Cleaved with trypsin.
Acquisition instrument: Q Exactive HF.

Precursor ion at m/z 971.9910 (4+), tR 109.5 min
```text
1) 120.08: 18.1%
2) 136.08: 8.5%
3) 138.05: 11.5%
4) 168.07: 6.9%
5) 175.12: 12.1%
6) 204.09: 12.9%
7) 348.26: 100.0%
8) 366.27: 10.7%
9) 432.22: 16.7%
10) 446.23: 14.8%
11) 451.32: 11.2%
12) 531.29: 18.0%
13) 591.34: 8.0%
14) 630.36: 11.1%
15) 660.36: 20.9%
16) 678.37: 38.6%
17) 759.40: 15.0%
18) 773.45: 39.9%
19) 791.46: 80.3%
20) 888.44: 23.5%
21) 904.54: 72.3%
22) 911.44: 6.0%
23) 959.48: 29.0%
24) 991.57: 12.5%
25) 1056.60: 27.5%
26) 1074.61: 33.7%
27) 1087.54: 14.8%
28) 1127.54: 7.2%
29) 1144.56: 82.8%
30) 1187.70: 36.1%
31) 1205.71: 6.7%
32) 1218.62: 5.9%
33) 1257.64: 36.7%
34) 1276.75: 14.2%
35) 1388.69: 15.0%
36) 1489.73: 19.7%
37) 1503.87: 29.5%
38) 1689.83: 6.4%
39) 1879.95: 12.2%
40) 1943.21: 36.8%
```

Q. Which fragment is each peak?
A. 175.12 [y1+ +R] | 432.22 [y3+ +QE] | 531.29 [y4+ +V] | 630.36 [y5+ +V] | 759.40 [y6+ +E] | 888.44 [y7+ +E] | 959.48 [y8+ +A] | 1087.54 [y9+ +Q] | 1144.56 [y10+ +G] | 1257.64 [y11+ +L] | 1388.69 [y12+ +M] | 1489.73 [y13+ +T] | 1689.83 [y15+ +EA] | 591.34 [b4+] | 678.37 [b5+ +S] | 791.46 [b6+ +I] | 904.54 [b7+ +L] | 991.57 [b8+ +S] | 1205.71 [b10+ +TL] | 1276.75 [b11+ +A] | 1503.87 [b13+ +NL] | 1127.54 [y10-NH3+] | 660.36 [b5-H2O+] | 773.45 [b6-H2O+] | 1074.61 [b9-H2O+] | 1187.70 [b10-H2O+] | 348.26 [a1+] | 120.08 [F immonium]

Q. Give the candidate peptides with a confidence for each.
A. (+304.21)-ASGASILSTLANLEGEETFEATMLGQAEEVVQER, very strong, 99%

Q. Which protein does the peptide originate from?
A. T-complex protein 1 subunit alpha (Tcp1, P28480), residues 322 to 355.

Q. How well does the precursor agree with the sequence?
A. The calculated m/z is 971.9903, so the error is +0.7 ppm.

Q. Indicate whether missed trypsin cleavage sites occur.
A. No site was missed.

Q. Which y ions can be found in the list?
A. y1, y3, y4, y5, y6, y7, y8, y9, y10, y11, y12, y13 and y15.